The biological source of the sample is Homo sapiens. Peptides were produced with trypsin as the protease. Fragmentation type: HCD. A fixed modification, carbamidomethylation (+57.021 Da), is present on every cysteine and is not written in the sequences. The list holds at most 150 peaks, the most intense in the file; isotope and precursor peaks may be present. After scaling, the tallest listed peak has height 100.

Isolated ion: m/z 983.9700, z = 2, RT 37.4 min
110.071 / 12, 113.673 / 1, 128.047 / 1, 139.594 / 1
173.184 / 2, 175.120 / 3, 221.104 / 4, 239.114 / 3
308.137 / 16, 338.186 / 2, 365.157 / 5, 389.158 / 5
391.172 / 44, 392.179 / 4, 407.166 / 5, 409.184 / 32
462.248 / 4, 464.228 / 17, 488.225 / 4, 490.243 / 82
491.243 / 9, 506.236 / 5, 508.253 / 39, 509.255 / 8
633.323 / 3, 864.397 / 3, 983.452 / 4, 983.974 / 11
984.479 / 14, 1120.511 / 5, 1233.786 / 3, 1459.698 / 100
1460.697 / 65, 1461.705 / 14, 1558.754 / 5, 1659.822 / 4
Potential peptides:
- [Acetyl]-QHTVPLEEQTELESER: very likely, 90%
PTMs: acetylation on the N-terminus; Theoretical neutral mass: 1965.9280 Da; Mass error: -1.3 ppm; Matched intensity: 89%; From protein: Oxysterol-binding protein-related protein 5 (OSBPL5, Q9H0X9); Residues: 634-649; Organism: Homo sapiens; Observed mass: 1965.925 Da; Residues the ladder does not order: Q1-H2, P5-E7, E8-E11, L12-E15
Matched peaks: y1+ = 175.120, y5+ = 633.323, y9+ = 1120.511, y12+ = 1459.698, y13+ = 1558.754, y14+ = 1659.822, b2+ = 308.137, b3+ = 409.184, b4+ = 508.253, b3-H2O+ = 391.172, b4-H2O+ = 490.243, parent++ = 983.974, HT-H2O internal = 221.104, HT internal = 239.114, HTV internal = 338.186, imm(H) = 110.071, b3-H2O+ iso1 = 392.179, b4-H2O+ iso1 = 491.243, b4+ iso1 = 509.255, parent++ iso1 = 984.479, y12+ iso1 = 1460.697, y12+ iso2 = 1461.705